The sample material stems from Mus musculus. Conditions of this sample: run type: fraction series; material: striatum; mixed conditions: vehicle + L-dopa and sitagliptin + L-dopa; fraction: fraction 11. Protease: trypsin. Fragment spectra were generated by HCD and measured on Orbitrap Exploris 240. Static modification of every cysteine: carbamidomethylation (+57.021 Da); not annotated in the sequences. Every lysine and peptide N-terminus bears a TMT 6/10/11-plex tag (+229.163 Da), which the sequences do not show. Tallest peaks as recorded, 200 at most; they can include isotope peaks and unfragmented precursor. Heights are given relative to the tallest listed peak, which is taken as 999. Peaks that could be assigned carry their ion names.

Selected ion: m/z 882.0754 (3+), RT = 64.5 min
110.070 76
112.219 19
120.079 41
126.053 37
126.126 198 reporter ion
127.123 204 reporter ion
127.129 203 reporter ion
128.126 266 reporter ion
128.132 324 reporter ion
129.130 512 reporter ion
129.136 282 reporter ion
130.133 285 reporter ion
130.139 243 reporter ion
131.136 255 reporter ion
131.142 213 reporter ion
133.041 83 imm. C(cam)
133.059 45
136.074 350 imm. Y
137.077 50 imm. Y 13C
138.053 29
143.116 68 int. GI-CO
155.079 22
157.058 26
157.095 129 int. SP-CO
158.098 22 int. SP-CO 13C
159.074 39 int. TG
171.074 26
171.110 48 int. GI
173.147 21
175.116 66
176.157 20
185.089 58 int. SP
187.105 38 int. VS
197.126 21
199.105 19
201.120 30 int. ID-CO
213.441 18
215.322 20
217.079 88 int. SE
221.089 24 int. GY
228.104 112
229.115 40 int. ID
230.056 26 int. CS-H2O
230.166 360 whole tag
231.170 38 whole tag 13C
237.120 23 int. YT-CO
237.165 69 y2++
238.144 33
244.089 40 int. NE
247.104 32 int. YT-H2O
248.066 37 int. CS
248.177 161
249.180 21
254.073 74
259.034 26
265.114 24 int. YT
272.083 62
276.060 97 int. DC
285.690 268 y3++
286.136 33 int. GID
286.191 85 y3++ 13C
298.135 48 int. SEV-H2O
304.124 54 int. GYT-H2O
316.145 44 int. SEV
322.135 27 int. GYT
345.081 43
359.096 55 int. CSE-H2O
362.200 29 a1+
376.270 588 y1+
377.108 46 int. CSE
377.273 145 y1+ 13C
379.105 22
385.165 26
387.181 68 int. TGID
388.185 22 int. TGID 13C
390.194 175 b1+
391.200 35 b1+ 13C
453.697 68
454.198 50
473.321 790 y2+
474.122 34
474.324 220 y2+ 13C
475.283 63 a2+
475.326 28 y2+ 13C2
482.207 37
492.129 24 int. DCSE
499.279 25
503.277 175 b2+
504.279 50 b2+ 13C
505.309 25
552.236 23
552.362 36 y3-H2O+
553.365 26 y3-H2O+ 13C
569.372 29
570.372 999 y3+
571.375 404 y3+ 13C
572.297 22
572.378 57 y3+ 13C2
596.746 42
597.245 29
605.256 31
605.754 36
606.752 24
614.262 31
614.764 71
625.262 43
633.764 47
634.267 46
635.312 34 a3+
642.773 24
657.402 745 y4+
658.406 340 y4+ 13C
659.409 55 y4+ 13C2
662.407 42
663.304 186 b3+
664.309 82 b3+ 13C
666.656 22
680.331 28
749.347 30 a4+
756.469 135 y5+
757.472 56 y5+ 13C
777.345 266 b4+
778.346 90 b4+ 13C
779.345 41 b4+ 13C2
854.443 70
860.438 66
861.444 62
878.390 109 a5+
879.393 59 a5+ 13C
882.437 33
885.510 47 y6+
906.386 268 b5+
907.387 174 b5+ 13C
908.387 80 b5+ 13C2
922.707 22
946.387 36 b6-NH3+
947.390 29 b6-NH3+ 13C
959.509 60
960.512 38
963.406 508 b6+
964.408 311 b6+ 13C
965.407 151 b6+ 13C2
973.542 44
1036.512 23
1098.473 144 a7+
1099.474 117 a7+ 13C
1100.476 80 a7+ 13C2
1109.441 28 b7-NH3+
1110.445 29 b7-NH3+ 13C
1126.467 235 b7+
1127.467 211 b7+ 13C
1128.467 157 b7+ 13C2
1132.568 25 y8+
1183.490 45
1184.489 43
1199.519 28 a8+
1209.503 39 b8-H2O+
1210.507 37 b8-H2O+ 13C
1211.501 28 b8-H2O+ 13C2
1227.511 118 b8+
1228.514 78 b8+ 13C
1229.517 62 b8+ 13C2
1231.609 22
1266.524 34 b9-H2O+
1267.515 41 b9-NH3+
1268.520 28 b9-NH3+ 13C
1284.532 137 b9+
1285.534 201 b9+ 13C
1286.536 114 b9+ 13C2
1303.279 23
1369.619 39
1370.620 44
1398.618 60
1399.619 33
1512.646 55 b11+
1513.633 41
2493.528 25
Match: CICNEGYTGIDCSEVSPPK
Confidence in the match: very high
Chemical formula: C105[13C]8H180N26[15N]2O38S3; Calculated mass: 2643.2385 Da; Intensity explained: 85%; Bond coverage: 16 of 18; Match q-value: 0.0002; Taxon: Mus musculus; Order taken from the database: I10-D11, C12-S13